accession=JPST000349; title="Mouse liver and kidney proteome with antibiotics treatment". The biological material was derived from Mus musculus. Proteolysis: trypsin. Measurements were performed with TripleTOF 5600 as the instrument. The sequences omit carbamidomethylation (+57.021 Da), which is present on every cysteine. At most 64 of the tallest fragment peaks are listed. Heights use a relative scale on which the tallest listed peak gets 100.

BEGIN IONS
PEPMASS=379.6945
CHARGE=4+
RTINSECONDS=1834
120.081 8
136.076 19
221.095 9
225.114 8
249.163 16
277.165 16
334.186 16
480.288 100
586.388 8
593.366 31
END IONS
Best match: YGSETGQVTISVFK [60%]
Observed mass: 1514.749 Da
Peak annotations:
- y4, 480.288
- y5, 593.366
- immonium Y, 136.076
- b2, 221.095
- immonium F, 120.081